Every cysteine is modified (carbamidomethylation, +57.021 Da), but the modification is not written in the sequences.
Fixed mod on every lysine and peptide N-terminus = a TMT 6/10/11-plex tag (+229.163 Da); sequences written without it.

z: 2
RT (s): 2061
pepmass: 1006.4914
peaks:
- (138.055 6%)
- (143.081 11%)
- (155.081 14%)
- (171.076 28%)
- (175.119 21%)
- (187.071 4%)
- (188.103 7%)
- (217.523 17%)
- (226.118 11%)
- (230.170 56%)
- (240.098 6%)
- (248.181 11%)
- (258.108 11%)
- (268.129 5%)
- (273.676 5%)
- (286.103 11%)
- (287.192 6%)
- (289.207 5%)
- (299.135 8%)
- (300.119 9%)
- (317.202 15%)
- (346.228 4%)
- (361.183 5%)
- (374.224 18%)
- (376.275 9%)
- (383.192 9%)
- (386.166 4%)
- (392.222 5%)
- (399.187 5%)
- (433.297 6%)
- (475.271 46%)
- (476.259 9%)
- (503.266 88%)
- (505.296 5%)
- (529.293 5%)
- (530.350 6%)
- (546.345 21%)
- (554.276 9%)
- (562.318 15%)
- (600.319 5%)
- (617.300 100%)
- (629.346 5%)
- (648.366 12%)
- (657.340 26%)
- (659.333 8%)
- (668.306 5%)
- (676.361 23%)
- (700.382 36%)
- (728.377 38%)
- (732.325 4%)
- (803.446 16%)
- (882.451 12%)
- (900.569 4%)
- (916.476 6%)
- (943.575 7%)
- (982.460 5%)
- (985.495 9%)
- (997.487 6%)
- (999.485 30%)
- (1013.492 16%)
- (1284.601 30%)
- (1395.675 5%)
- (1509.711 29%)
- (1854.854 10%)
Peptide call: SGEPGAPGMPGLDGAQGER (prob. 99%)
Molecular formula: C80[13C]4H135N24[15N]O30S; Share of listed intensity explained: 67%; Backbone bonds with an ion: 12 of 18; Precursor neutral mass: 2010.968 Da; Stretches of unproven order: P7-G8, P10-L12, G14-Q16, G17-E18
Peaks accounted for: y6 at 617.300, b3 at 503.266, cleaved tag at 230.170, a3 at 475.271, b6 at 728.377, a6 at 700.382, y13 at 1284.601, y10 at 999.485, y16 at 1509.711, b5 at 657.340, y1 at 175.119, b2 at 374.224, b9 at 1013.492, b1 at 317.202, internal PG at 155.081, b8 at 882.451, internal PGA at 226.118, a9 at 985.495, internal PGLD at 383.192, prec-18^2+ at 997.487, b13 at 1395.675, a1 at 289.207, y10-17 at 982.460, a5 at 629.346, y3 at 361.183, b4 at 600.319, y7 at 732.325, internal AQGE at 386.166, a2 at 346.228, internal GE at 187.071

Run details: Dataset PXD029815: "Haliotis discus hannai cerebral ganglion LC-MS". Sample source (organism): Haliotis discus hannai. Digestion enzyme: trypsin. For these measurements the instrument was LTQ FT and fragmentation was done by HCD.